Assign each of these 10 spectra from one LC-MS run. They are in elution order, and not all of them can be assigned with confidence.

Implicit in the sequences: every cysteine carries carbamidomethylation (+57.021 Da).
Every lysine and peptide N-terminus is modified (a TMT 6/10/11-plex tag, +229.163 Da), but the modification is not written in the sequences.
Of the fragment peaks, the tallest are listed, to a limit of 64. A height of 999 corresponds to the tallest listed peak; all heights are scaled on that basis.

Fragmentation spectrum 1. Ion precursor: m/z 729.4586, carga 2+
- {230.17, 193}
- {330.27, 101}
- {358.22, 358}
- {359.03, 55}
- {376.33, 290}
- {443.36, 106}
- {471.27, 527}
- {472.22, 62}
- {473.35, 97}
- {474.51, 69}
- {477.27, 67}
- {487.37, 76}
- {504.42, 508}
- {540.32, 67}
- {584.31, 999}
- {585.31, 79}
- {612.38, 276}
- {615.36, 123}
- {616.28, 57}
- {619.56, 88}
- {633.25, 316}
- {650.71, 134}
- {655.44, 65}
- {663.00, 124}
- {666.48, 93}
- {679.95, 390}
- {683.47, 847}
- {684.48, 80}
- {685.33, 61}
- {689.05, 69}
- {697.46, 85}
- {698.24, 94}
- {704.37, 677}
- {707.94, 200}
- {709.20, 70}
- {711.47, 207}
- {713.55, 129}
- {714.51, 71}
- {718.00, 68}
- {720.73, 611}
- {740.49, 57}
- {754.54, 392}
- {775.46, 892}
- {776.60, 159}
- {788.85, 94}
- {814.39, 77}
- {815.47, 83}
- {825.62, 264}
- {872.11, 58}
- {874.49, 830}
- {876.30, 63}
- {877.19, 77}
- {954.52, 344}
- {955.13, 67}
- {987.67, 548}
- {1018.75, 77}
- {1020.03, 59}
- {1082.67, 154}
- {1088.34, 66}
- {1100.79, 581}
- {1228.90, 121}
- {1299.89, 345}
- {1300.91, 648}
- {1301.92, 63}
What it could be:
* QLLVAAQ(+0.98)QK (0.98)
Molecular formula: C60[13C]8H118N14[15N]2O18
Cleavages seen: 8 of 8
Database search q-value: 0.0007
Peak assignments: b3 at 584.31 | y5 at 775.46 | b4 at 683.47 | y6 at 874.49 | y4 at 704.37 | precursor-H2O^2+ at 720.73 | y8 at 1100.79 | y7 at 987.67 | b2 at 471.27 | y2 at 504.42 | b5 at 754.54 | b1 at 358.22 | b7 at 954.52 | y3 at 633.25 | y1 at 376.33 | b6 at 825.62 | y5 iso1 at 776.60 | b8 at 1082.67 | y3-H2O at 615.36 | a2 at 443.36 | a1 at 330.27 | b4-NH3 at 666.48 | b4 iso1 at 684.48 | b3 iso1 at 585.31 | y2-NH3 at 487.37 | a4 at 655.44 | b2 iso1 at 472.22 | b1 iso1 at 359.03

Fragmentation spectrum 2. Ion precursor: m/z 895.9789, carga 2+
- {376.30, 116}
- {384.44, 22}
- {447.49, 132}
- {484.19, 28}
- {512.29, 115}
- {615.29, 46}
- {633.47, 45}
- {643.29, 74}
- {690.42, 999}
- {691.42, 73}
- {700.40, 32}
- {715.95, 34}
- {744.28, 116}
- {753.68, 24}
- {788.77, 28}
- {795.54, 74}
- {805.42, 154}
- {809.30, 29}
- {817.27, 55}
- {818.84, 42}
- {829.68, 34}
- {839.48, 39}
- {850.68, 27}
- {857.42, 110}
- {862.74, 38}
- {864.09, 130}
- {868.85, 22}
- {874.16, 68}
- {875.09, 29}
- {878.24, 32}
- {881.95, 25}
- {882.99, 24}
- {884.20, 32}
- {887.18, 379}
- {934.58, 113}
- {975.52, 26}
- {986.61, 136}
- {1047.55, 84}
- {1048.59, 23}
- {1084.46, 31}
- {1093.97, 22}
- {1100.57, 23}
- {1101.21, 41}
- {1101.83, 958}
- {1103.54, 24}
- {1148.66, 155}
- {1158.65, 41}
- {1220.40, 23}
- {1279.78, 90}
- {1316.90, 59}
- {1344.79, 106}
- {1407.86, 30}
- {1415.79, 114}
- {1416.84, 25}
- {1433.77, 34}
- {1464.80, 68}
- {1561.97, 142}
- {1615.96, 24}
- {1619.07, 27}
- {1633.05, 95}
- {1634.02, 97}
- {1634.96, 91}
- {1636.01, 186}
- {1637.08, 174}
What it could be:
* PGQMTLEDGWAK (0.99)
Molecular formula: C74[13C]8H129N17[15N]2O23S
Cleavages seen: 11 of 11
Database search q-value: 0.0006
Peak assignments: y4 at 690.42 | b8 at 1101.83 | precursor-H2O^2+ at 887.18 | y8 at 1148.66 | y5 at 805.42 | b7 at 986.61 | y2 at 447.49 | b5 at 744.28 | y1 at 376.30 | b3 at 512.29 | b11 at 1415.79 | y6 at 934.58 | b6 at 857.42 | b10 at 1344.79 | y9 at 1279.78 | y7 at 1047.55 | b4 at 643.29 | y4 iso1 at 691.42 | y11 at 1464.80 | y3 at 633.47 | b9 at 1158.65 | b6-H2O at 839.48 | b8-NH3 at 1084.46 | y10 at 1407.86 | a3 at 484.19 | b11 iso1 at 1416.84 | y7 iso1 at 1048.59 | b2 at 384.44

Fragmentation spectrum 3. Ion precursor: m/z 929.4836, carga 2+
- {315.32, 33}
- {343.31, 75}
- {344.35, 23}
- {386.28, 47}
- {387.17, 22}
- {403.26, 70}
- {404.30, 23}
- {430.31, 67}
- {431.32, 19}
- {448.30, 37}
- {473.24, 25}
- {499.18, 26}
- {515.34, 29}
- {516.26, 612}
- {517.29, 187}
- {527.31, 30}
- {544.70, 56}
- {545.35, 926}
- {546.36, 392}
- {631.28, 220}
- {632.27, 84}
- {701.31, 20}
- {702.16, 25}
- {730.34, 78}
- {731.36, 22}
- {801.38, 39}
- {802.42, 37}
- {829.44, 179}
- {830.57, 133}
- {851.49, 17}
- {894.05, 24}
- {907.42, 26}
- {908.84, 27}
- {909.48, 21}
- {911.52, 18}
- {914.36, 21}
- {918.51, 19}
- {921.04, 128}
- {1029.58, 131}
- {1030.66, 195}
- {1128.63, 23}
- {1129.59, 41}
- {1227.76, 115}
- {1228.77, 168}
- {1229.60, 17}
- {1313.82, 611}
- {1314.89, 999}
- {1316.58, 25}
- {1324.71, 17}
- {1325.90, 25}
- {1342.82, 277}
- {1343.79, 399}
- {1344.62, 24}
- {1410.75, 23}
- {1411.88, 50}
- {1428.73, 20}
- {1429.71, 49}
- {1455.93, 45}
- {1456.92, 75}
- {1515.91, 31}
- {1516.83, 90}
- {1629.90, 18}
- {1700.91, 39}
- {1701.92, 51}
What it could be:
* LSN(+0.98)GQVPSVDDIPMR (0.98)
Molecular formula: C76[13C]4H133N20[15N]O27S
Cleavages seen: 8 of 14
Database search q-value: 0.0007
Peak assignments: b3 at 545.35 | y4 at 516.26 | y12 at 1313.82 | b3 iso1 at 546.36 | b11 at 1342.82 | y5 at 631.28 | b6 at 829.44 | y9 at 1029.58 | b10 at 1227.76 | y5 iso1 at 632.27 | b5 at 730.34 | b1 at 343.31 | y3 at 403.26 | b2 at 430.31 | y3-NH3 at 386.28 | b12 at 1455.93 | a6 at 801.38 | a1 at 315.32 | y14 at 1515.91 | b3-H2O at 527.31 | y9^2+ at 515.34 | y4-NH3 at 499.18 | y10 at 1128.63 | y3 iso1 at 404.30 | y13-H2O at 1410.75 | b5 iso1 at 731.36 | y8-H2O at 914.36 | b7-NH3 at 909.48 | y13 at 1428.73 | b2 iso1 at 431.32 | b11-H2O at 1324.71

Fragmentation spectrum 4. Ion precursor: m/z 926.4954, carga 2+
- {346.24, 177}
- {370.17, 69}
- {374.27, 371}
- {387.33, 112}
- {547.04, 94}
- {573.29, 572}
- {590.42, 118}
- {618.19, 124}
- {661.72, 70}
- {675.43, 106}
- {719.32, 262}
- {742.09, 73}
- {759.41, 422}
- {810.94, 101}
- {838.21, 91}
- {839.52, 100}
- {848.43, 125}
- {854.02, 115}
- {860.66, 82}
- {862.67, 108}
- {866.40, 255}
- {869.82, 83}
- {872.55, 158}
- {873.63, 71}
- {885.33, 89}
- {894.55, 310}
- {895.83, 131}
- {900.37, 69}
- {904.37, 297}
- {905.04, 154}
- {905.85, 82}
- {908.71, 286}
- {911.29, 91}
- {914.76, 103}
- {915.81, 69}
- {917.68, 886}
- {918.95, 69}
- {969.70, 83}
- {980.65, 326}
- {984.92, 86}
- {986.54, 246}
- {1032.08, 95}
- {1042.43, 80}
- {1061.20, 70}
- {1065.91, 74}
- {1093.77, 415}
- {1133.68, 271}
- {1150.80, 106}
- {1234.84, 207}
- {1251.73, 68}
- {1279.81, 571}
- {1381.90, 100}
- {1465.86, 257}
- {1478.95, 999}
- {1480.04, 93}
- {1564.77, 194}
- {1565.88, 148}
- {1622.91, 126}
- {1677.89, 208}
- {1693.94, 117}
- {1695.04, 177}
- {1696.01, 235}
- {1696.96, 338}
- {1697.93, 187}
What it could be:
* GSPFTFNIGQ(+0.98)GEVIR (0.99)
Molecular formula: C81[13C]4H131N20[15N]O25
Cleavages seen: 12 of 14
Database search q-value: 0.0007
Peak assignments: y13 at 1478.95 | precursor-H2O^2+ at 917.68 | y5 at 573.29 | b10 at 1279.81 | y7 at 759.41 | b8 at 1093.77 | b2 at 374.27 | b7 at 980.65 | y10 at 1133.68 | b5 at 719.32 | b12 at 1465.86 | b6 at 866.40 | y9 at 986.54 | b14 at 1677.89 | y11 at 1234.84 | b13 at 1564.77 | a2 at 346.24 | y8 at 872.55 | b6-H2O at 848.43 | b4 or y11^2+ at 618.19 | a4 at 590.42 | y3 at 387.33 | b9 at 1150.80 | y12 at 1381.90 | y13 iso1 at 1480.04 | y8 iso1 at 873.63 | y3-NH3 at 370.17 | a10 at 1251.73

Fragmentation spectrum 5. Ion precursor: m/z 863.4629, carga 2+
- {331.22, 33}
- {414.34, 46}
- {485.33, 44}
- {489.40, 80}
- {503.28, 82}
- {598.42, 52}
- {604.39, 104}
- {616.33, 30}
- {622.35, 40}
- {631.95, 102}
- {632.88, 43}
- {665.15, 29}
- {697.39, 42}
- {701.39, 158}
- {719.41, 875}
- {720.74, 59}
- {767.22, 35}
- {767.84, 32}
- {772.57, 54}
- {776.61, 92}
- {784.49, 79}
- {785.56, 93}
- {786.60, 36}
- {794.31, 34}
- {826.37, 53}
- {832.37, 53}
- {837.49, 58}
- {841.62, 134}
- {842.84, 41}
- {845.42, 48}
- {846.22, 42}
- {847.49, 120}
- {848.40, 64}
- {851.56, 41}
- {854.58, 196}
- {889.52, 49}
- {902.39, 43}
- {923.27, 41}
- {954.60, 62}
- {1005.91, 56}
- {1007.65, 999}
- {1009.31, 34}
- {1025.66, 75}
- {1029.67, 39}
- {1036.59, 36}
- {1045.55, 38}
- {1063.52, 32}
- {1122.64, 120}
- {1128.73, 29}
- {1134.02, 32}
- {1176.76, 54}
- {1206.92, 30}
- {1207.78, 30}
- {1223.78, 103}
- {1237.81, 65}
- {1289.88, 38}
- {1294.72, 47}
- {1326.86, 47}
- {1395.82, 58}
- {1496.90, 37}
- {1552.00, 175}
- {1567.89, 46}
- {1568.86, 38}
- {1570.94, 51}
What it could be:
* TTATN(+0.98)GISSILFDR (0.99)
Molecular formula: C72[13C]4H125N18[15N]O26
Cleavages seen: 11 of 13
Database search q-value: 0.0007
Peak assignments: y9 at 1007.65 | b5 at 719.41 | precursor-H2O^2+ at 854.58 | b13 at 1552.00 | b5-H2O at 701.39 | y10 at 1122.64 | b4 at 604.39 | y11 at 1223.78 | b6 at 776.61 | b3 at 503.28 | y13 at 1395.82 | y7 at 837.49 | b10 at 1176.76 | b7 at 889.52 | y12 at 1294.72 | b2-H2O at 414.34 | b3-H2O at 485.33 | b11 at 1289.88 | b9-H2O at 1045.55 | b1 at 331.22 | b9 at 1063.52

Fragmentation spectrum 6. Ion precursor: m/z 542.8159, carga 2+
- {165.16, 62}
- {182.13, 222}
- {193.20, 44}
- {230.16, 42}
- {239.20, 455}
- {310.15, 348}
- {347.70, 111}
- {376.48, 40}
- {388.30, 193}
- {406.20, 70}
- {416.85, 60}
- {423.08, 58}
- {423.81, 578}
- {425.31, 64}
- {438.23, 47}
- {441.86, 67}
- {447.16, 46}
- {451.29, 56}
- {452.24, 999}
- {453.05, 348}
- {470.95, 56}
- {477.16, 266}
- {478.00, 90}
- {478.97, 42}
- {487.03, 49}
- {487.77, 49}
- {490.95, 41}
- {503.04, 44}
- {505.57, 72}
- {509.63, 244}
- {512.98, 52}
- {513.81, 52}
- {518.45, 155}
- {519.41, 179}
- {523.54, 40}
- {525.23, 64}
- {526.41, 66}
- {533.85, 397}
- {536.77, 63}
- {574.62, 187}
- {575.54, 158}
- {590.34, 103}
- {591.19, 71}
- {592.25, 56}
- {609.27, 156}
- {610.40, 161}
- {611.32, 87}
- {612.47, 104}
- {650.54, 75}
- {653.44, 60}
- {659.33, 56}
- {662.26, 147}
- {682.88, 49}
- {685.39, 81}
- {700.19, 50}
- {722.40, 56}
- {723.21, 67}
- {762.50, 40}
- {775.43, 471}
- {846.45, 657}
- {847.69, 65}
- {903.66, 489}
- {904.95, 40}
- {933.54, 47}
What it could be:
* LATFIAGY (0.95)
Molecular formula: C50[13C]4H82N9[15N]O13
Cleavages seen: 4 of 7
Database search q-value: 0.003
Termini: one end was not made by the enzyme
Peak assignments: b6 at 846.45 | b7 at 903.66 | b5 at 775.43 | y2 at 239.20 | precursor-H2O^2+ at 533.85 | y3 at 310.15 | y1 at 182.13 | b4 at 662.26 | y6-H2O at 653.44

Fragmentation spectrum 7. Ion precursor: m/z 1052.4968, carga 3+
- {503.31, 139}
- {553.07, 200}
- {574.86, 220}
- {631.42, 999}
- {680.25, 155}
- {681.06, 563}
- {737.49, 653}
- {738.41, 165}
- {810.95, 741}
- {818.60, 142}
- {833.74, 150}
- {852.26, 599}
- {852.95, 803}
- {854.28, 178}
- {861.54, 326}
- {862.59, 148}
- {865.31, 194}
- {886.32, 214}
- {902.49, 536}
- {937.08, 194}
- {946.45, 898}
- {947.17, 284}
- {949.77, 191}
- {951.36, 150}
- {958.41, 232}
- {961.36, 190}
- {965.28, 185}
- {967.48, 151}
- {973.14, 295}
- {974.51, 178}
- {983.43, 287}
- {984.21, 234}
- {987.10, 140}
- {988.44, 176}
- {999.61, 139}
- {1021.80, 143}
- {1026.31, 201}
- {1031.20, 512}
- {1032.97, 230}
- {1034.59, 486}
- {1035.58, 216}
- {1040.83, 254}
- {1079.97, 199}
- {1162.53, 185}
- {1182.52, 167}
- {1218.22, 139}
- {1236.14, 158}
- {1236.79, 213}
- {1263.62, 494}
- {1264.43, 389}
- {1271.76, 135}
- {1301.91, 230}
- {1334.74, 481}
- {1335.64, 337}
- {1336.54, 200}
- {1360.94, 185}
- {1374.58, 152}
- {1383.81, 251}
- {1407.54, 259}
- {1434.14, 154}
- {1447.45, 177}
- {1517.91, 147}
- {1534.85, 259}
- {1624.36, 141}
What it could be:
* LFEFNEHDVLFTVATDSM(+15.99)EMYQSR at M+1 (0.80)
* LFEFNEHDVLFTVATDSMEM(+15.99)YQSR at M+1 (0.10)
Positional isomers that this scan does not fully resolve.
Peak assignments under the best match: b8^2+ at 631.42 | b14^2+ at 946.45 | b11^2+ at 810.95 | b10^2+ at 737.49 | b9^2+ at 681.06 | y10 at 1263.62 | y11 at 1334.74 | y10 iso1 at 1264.43 | y11 iso1 at 1335.64 | b12^2+ at 861.54 | y13 at 1534.85 | b20^2+ at 1301.91 | y9 at 1162.53 | b9 at 1360.94 | b22^2+ at 1447.45 | b19^2+ at 1236.14

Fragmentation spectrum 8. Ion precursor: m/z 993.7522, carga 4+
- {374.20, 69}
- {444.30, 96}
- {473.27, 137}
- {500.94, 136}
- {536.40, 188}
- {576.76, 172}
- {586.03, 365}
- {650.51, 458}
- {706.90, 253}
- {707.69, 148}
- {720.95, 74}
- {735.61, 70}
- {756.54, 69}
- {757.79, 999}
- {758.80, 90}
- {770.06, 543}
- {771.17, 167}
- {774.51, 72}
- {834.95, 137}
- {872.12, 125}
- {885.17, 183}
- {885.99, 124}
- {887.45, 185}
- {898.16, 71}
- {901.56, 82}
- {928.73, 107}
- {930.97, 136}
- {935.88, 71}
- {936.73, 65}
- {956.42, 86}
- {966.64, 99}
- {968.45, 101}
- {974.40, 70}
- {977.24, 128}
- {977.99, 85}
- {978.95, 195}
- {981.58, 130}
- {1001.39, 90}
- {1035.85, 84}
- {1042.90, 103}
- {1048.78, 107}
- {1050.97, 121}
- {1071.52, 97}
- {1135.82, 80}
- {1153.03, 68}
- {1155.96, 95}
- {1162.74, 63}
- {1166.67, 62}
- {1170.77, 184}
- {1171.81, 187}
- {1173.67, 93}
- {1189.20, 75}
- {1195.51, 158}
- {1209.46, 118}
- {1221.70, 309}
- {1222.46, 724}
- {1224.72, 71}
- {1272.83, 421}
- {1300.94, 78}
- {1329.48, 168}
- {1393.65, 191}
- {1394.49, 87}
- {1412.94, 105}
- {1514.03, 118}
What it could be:
* AAAEDEALAVEITPEM(+15.99)QTSTEPCEPGLEGLLVAQR at M+1 (0.90)
Molecular formula: C165[13C]4H277N42[15N]O62S2
Cleavages seen: 13 of 34
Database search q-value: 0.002
Peak assignments: y14^2+ at 770.06 | b11^2+ at 650.51 | b10^2+ or y5 at 586.03 | y18^2+ at 978.95 | b7 at 887.45 | b10 at 1170.77 | y4 at 473.27 | b8^2+ at 500.94 | y9-NH3 at 981.58 | y17^2+ at 928.73 | y19^2+ at 1042.90 | b9 at 1071.52 | y11-NH3 at 1135.82 | y3 at 374.20 | y7 at 756.54 | b20^2+ at 1153.03

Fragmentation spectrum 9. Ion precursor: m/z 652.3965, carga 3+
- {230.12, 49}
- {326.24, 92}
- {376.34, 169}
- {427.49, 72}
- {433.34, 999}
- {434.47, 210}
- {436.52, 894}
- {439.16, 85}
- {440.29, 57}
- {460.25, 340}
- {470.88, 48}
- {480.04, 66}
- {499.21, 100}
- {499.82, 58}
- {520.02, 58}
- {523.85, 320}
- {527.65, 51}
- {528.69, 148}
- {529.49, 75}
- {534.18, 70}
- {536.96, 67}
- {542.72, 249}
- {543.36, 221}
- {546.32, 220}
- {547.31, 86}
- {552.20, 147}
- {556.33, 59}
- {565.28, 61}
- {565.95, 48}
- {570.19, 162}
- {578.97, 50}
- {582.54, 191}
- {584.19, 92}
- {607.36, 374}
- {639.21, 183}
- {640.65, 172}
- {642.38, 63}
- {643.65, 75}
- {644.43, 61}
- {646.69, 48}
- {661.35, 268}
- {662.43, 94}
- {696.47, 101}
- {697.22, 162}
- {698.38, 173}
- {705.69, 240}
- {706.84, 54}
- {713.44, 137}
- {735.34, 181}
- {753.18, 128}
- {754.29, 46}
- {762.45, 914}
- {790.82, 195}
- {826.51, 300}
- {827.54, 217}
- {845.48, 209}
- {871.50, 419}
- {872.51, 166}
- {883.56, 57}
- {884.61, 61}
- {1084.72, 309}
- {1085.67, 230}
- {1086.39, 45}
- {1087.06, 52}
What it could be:
* WILAIGGGSPIDLGK (0.99)
Molecular formula: C86[13C]8H153N19[15N]2O23
Cleavages seen: 10 of 14
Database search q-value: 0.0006
Termini: one end was not made by the enzyme
Peak assignments: y2 at 433.34 | y6^2+ at 436.52 | y6 at 871.50 | b9 at 1084.72 | b5 at 826.51 | y4 at 661.35 | b9^2+ at 542.72 | b12^2+ or y13-NH3^2+ at 705.69 | b9 iso1 at 1085.67 | y3 at 546.32 | y2 iso1 at 434.47 | b14^2+ at 790.82 | b10-H2O^2+ at 582.54 | y1 at 376.34 | y6 iso1 at 872.51 | b4 at 713.44 | b8^2+ or y8-H2O^2+ at 499.21 | y4 iso1 at 662.43 | y3 iso1 at 547.31 | y9^2+ at 536.96 | y7^2+ at 480.04 | b3 at 642.38 | y10^2+ at 565.28 | y10-H2O^2+ at 556.33 | b6 at 883.56

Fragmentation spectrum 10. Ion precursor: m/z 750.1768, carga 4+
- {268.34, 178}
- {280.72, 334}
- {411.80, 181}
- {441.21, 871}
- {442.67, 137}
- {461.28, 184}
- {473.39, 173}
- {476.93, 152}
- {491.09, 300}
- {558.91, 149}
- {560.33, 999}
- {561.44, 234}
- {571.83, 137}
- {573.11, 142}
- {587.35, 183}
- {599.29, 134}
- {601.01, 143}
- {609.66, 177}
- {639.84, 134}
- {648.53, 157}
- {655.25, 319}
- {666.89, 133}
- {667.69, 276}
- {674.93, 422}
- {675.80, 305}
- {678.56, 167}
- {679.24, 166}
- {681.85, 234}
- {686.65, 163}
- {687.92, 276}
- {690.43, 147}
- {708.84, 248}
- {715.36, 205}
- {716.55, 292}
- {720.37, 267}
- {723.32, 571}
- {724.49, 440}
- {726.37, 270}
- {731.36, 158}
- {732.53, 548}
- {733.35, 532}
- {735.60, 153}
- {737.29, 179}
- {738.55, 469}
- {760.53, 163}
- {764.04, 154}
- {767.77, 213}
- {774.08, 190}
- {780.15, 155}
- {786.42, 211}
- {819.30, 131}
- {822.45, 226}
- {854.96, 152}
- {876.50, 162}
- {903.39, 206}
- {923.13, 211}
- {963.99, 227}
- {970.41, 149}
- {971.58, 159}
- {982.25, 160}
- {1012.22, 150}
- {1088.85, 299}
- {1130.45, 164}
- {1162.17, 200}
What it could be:
* VDPPVSPLAINLLEQM(+15.99)LVFDPSK at M+1 (0.85)
* other (0.15)
Molecular formula: C132[13C]8H228N28[15N]2O39S
Cleavages seen: 6 of 22
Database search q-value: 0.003
Peak assignments: y3 at 560.33 | b12^2+ at 723.32 | y3^2+ at 280.72 | y3 iso1 at 561.44 | y5 at 822.45 | y6^2+ or b7^2+ at 461.28 | y5^2+ at 411.80 | b5 at 737.29 | y15^2+ or b16^2+ at 982.25 | b13^2+ at 780.15 | b11^2+ at 666.89

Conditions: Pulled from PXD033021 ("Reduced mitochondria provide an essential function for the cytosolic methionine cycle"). The origin of the sample is Paratrimastix pyriformis. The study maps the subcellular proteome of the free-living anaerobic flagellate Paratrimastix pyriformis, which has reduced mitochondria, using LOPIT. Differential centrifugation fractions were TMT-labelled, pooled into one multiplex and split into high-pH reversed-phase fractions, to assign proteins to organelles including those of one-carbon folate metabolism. Sample conditions: material: cells; tmt channels: differential centrifugation subcellular fractions (LOPIT). Digestion protease: trypsin. Measured on Orbitrap Fusion (CID). MS2 resolution: low (0.5 m/z tolerance).